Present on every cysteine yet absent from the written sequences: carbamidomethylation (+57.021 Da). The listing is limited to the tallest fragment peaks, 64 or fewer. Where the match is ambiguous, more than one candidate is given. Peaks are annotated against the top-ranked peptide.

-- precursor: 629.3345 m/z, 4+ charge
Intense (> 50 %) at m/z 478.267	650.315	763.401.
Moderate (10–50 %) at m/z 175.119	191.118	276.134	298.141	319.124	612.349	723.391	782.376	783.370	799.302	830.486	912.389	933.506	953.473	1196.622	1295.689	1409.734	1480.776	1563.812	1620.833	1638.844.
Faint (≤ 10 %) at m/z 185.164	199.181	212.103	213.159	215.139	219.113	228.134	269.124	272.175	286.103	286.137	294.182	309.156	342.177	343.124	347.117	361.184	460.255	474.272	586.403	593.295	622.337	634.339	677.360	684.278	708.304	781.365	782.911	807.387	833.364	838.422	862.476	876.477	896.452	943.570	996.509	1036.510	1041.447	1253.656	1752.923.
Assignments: 185.164 = int LV-28, 213.159 = int LV, 276.134 = b2, 294.182 = y2, 460.255 = y4-18, 478.267 = y4, 593.295 = y5, 622.337 = b19(3+), 650.315 = y6, 763.401 = y7, 782.911 = b16-17(2+), 876.477 = y8, 933.506 = y9, 1196.622 = b11, 1295.689 = b12, 1409.734 = b14, 1480.776 = b15, 1563.812 = b16-18, 1620.833 = b17-18, 1638.844 = b17
Suggested sequence: FQM[Oxidation]AGHKPVALVGGATGLIGDPSFK
Match confidence: 98%
Alternatives: none
Error: -0.5 ppm; Explained intensity: 51%; Order not fixed by the main ion series: F1-Q2, M3-L11, P22-S23, F24-K25

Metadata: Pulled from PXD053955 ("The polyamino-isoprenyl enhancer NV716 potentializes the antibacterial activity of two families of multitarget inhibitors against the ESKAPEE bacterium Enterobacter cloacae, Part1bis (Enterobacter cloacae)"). This one is from Enterobacter cloacae. The sample: strain: ATCC 23355; material: cell lysate; extract: streptavidin enrichment of click-labelled proteins. Proteins were cut into peptides with trypsin. Instrument: Q Exactive Plus. The peak lists were processed by MaxQuant, which moves fragments of known charge to their 1+ m/z.